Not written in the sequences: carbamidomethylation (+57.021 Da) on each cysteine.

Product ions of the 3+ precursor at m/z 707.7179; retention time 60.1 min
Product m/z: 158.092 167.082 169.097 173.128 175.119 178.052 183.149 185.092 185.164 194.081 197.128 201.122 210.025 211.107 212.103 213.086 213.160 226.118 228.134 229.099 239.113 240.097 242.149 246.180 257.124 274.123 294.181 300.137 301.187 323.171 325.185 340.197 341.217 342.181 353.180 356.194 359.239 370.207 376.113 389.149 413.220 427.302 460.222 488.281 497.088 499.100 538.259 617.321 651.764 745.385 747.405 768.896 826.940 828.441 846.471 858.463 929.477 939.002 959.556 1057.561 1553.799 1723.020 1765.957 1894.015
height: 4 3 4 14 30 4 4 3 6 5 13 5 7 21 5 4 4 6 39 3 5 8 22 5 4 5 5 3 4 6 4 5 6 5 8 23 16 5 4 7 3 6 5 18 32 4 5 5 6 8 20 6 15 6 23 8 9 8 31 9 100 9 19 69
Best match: VQQLVPQRDQALQEELAR
Conf.: almost certain
Monoisotopic mass: 2120.1338 Da | Precursor mass error: -0.9 ppm | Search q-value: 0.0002 | Stretches of unproven order: V1-Q2, P6-D9, Q10-A11, L16-A17
Fragment matches:
y13	1553.799
y16	1894.015
b2	228.134
y1	175.119
b3	356.194
internal QL	242.149
b2-NH3	211.107
y15	1765.957
y4	488.281
y3	359.239
y14^2	826.940
internal VP	197.128
y9	1057.561
y16-NH3^2	939.002
y6	745.385
y7	858.463
internal LV-CO	185.164
internal PQ	226.118
y13-NH3^2	768.896
internal QLV	341.217
internal QQL	370.207
y5	617.321
internal VPQ	325.185
internal QQ	257.124
y1-NH3	158.092
internal LV	213.160

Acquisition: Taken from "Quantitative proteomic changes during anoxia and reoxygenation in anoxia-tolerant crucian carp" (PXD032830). Conditions of this sample: organism: Carassius carassius. The peptides result from digestion with trypsin. The instrument used was Q Exactive.